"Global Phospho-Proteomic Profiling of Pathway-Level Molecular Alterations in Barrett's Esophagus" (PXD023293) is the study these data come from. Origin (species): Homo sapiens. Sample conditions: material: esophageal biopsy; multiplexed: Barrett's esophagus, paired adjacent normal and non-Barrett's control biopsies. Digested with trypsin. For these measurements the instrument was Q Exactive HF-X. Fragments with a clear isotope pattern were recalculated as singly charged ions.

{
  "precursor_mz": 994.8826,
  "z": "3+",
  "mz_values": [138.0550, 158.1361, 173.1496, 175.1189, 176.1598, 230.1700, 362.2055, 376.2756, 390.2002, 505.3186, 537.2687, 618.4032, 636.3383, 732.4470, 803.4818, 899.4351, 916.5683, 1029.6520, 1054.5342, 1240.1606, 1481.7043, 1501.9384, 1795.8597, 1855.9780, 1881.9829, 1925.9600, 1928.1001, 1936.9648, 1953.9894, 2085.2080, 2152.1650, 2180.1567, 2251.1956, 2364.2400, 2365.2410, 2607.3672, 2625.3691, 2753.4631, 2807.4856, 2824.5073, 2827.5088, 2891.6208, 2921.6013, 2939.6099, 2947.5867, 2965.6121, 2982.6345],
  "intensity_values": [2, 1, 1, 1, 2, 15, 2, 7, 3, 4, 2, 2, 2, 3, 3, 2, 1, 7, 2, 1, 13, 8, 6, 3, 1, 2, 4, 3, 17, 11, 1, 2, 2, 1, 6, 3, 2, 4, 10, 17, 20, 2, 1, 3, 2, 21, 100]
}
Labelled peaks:
376.2756: y1
505.3186: y2
618.4032: y3
732.4470: y4
803.4818: y5
916.5683: y6
1029.6520: y7
1501.9384: y9
2085.2080: y14
390.2002: b1
537.2687: b2
636.3383: b3
1054.5342: b6
1481.7043: b10
1953.9894: b12
2180.1567: b14
2251.1956: b15
2365.2410: b16
2607.3672: b18
1936.9648: b12-NH3
362.2055: a1
2152.1650: a14
2982.6345: parent
230.1700: intact tag
Interpretation: [TMT6plex]-C[Carbamidomethyl]FVFDRPTNDK[TMT6plex]DLLANIEK[TMT6plex]
How sure: confident
Elemental formula: C125[13C]12H219N30[15N]3O38S; Monoisotopic mass: 2981.6253 Da; Source protein: Guanylate-binding protein 6 (GBP6, Q6ZN66); Position in protein: 233-251; Taxon: Homo sapiens; Order not fixed by the main ion series: F4-D5, P7-D10, K11-D12